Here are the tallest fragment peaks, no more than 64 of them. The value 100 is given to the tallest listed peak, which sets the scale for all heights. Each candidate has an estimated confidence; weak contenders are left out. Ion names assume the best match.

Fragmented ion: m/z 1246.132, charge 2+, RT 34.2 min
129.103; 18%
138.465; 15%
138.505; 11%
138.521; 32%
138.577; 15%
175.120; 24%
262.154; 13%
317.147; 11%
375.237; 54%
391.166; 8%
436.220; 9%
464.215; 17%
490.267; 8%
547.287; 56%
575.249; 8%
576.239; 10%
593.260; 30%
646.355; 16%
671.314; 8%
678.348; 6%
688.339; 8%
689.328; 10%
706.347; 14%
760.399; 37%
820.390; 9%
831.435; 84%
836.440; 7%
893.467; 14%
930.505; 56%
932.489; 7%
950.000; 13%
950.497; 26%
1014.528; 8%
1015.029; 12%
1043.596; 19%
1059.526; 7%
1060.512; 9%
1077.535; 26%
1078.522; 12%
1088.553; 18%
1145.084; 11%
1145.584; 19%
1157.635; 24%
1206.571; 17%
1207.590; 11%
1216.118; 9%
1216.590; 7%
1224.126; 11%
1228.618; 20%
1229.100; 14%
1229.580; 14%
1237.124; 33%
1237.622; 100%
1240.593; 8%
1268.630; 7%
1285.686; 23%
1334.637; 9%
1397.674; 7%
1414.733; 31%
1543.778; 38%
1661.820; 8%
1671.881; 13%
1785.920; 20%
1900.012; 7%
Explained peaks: prec-NH3++ (1237.62), y8 (831.44), y9 (930.51), y5 (547.29), y3 (375.24), y14 (1543.78), y7 (760.40), prec-H2O++ (1237.12), y13 (1414.73), b5 (593.26), y17++ iso1 (950.50), b9 (1077.54), y11 (1157.64), y1 (175.12), y12 (1285.69), y16 (1785.92), y20++ iso1 (1145.58), y10 (1043.60), b4 (464.22), b10 (1206.57), y6 (646.36), b6 (706.35), y16++ (893.47), y2 (262.15), y17++ (950.00), y15 (1671.88), y18++ iso1 (1015.03), y20++ (1145.08), b3 (317.15), b5-NH3 (576.24), a4 (436.22), b7 (820.39), b9-NH3 (1060.51), b11 (1334.64), int. NFE (391.17), y4 (490.27), b6-H2O (688.34), b5-H2O (575.25), y18++ (1014.53), y15++ (836.44), b9-H2O (1059.53), a6 (678.35)
Candidate: TTNFEINKEEQNIVANVGDLSR (prob. 99%)
PTMs: none | Chemical formula: C105H171N31O39 | Calculated monoisotopic mass: 2490.2350 Da | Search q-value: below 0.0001 | Source protein: Flagellar M-ring protein (fliF, Q72FA1) | Organism: Nitratidesulfovibrio vulgaris | Precursor neutral mass: 2490.249 Da | Stretches of unproven order: none

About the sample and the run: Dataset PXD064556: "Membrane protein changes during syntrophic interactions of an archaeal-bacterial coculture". The study's record names Nitratidesulfovibrio vulgaris str. Hildenborough and Methanococcus maripaludis S2. Stationary-phase cells pelleted, washed, sonicated in Tris; 100 µg protein reduced, alkylated and trypsin-digested by protein aggregation capture; peptides analysed by EASY nanoLC1000 with Orbitrap Exploris 480 MS/MS, label-free. Sample details: material: whole cells; medium: CCMA medium, anaerobic, 37 °C; time: stationary phase. Proteolysis: trypsin. Instrument: Orbitrap Exploris 480 (fragmentation by HCD).